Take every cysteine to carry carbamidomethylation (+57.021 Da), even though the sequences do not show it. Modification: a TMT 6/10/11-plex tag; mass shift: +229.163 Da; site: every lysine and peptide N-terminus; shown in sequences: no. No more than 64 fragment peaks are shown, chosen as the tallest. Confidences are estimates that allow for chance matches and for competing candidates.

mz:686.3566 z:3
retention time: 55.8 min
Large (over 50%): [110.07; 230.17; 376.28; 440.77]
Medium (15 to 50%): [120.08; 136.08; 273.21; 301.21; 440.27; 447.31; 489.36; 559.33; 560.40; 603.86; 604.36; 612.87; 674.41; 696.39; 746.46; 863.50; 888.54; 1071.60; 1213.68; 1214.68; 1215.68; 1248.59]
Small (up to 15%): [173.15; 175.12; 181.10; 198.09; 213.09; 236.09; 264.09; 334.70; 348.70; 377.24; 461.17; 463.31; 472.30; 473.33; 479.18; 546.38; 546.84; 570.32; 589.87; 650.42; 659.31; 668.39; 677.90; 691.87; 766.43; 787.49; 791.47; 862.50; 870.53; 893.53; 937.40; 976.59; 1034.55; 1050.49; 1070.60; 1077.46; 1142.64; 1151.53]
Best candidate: ELSHLPTLYDYSAYR
Certainty: 99%
Formula: C92[13C]4H142N21[15N]O28 | Error: +0.5 ppm | Cleavages seen: 9 of 14 | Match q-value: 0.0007 | Protein: Complement component C7 (C7, D3YXF5) | Protein's organism: Mus musculus | Observed mass: 2056.048 Da
Labelled peaks:
mz,ion
110.07,H immonium
136.08,Y immonium
175.12,y1
230.17,tag ion
348.70,b4 2+
472.30,b2
559.33,b3
659.31,y5
668.39,a4
696.39,b4
791.47,b5-H2O
937.40,y7
1050.49,y8
1151.53,y9
1248.59,y10
Likely also present: FPSLLTHNENMVAK [z=3] - y1 376.28, y2 447.31, y3 546.38, b4 674.41, b5 787.49, b6 888.54, y7 1034.55

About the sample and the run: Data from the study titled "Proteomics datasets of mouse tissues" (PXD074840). Sample organism: Mus musculus. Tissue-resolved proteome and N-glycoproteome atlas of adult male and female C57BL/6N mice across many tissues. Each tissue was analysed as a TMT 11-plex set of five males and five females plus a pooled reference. Conditions of this sample: strain: C57BL/6N; sex: male and female mixed in TMT set. For digestion, trypsin was used. Precursors were fragmented using HCD; instrument: Orbitrap Exploris 240.